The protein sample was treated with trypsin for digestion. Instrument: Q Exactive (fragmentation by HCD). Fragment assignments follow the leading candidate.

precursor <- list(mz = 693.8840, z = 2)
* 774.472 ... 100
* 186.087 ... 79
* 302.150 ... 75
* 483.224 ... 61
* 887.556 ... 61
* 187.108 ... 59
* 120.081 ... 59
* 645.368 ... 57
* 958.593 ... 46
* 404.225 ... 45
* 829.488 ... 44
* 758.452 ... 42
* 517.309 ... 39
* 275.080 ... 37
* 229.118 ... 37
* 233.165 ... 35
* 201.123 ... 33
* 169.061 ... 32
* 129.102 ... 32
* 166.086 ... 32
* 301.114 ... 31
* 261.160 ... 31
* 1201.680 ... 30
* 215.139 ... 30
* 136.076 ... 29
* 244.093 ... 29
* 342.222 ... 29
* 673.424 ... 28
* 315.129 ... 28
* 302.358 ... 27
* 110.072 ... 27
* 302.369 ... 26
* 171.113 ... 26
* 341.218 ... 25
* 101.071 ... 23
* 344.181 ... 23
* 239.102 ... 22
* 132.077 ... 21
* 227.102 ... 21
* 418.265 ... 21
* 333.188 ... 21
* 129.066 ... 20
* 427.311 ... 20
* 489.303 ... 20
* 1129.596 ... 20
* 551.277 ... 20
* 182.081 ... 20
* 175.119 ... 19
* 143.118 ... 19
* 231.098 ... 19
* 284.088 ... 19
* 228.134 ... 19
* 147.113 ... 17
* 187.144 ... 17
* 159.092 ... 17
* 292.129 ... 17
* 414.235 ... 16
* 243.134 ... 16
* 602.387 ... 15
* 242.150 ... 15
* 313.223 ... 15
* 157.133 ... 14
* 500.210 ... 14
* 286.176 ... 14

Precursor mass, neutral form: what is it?
1385.753 Da, from (m/z − 1.00728) × 2.

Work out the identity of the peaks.
101.071: Imm-Q, 129.102: y1-H2O, 147.113: y1, 169.061: b2-NH3, 186.087: b2, 284.088: b3-NH3, 286.176: int(AIT), 301.114: b3, 313.223: y3-H2O, 315.129: int(DQA), 414.235: int(QAIT), 418.265: y4, 489.303: y5, 500.210: b5, 602.387: y6, 673.424: y7, 774.472: y8, 887.556: y9, 958.593: y10, 1201.680: y12

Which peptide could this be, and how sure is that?
  GQDQAITALASAIK - 99%

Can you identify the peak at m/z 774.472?
m/z 774.472 is assigned as y8, that is, the last 8 residues (TALASAIK), charge 1+.

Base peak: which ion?
Peak at m/z 774.472, assigned y8: the last 8 residues (TALASAIK), charge 1+.

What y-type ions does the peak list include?
y1, y4, y5, y6, y7, y8, y9, y10 and y12.